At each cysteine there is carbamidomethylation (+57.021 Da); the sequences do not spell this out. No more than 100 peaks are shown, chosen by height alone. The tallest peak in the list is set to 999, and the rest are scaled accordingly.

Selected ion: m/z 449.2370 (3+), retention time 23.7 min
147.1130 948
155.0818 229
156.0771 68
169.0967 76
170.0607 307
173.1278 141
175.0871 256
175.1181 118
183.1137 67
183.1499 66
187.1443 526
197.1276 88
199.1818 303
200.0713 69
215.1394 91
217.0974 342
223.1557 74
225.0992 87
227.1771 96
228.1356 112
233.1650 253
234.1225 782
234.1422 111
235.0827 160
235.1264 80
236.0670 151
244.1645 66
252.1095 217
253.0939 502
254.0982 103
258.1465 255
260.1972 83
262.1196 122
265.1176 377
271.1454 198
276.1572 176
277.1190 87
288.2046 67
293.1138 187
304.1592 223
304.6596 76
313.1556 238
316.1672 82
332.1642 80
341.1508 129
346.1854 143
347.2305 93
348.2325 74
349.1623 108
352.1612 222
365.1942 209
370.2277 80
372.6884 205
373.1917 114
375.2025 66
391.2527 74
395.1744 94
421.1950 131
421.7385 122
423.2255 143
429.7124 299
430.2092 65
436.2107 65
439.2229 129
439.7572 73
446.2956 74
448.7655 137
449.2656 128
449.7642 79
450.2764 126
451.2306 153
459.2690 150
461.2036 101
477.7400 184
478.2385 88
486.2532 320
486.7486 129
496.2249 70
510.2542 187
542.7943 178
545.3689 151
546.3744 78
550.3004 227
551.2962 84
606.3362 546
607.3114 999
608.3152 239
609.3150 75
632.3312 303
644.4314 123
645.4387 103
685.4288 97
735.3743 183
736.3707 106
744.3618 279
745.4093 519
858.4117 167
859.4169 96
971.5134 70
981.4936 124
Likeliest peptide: NFILNHPAYEK
Conf.: 99%
Chemical formula: C63H92N16O17 | Cleavages seen: 9 of 10 | Measured neutral mass: 1344.689 Da | Residues the ladder does not order: N1-F2
Peak identities: y5 607.3114; y1 147.1130; a2 234.1225; y8^2 486.2532; y7^2 429.7124; y6 744.3618; y2-18 258.1465; y5 M+1 608.3152; y5^2 304.1592; int. LNH 365.1942; y6^2 372.6884; y4 510.2542; y8-17^2 477.7400; y9^2 542.7943; y2 276.1572; y7 858.4117; y7-17^2 421.1950; y3 439.2229; b2 262.1196; y6^2 M+1 373.1917; int. NHP 349.1623; int. PAYE 461.2036; y7 M+1 859.4169; y8-17^2 M+1 478.2385; int. PAY 332.1642; a2 M+1 235.1264; y5^2 M+1 304.6596; y5 M+2 609.3150; y8 971.5134; b3 375.2025

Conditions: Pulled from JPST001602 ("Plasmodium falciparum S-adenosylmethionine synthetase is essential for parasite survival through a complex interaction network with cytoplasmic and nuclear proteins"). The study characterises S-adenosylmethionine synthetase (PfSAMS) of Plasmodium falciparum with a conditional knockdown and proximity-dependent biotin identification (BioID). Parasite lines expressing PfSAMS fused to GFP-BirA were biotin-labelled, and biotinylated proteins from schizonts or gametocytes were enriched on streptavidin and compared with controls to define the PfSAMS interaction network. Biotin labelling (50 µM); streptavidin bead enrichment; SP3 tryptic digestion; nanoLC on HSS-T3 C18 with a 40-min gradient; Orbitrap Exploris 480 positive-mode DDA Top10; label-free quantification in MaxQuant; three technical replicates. Conditions of this sample: organism: Plasmodium falciparum; strain: NF54; extract: streptavidin pull-down of biotinylated proteins; method: nanoLC-MS/MS Orbitrap Exploris 480 DDA positive mode. Digest: trypsin. Fragmentation technique: HCD.